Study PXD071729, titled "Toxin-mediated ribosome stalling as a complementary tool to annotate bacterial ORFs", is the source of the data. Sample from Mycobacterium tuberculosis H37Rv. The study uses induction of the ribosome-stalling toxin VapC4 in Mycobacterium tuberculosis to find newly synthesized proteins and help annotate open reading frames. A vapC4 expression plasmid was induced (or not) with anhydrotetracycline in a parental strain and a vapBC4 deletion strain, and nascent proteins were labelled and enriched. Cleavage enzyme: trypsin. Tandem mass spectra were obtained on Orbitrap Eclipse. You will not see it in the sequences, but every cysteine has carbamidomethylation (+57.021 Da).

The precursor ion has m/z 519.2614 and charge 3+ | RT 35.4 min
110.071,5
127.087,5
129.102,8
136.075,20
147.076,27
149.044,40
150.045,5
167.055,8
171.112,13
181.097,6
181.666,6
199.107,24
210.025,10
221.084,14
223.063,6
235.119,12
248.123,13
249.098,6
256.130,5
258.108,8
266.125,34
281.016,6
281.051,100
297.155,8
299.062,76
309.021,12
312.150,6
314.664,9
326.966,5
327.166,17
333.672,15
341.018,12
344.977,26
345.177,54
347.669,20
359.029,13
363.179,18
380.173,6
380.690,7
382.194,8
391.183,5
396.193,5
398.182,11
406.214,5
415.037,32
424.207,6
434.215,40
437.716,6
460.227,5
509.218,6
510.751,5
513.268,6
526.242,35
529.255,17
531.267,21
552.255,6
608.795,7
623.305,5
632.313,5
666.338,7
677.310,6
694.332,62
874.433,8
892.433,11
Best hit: GPGKPFADEKPCPR
Confidence: 60%
Not ruled out: something unlisted, probability 40%
Neutral mass: 1554.762 Da
Peak annotations: 529.255 -> y4, 608.795 -> y10^2+, 513.268 -> precursor-H2O^3+, 127.087 -> a2
Another precursor seems to contribute: YPHQPAPTGA, 2+, precursor 519.75. Ions: 147.076 -> y2, 248.123 -> y3, 345.177 -> y4, 398.182 -> b3, 526.242 -> b4, 694.332 -> b6, 892.433 -> b8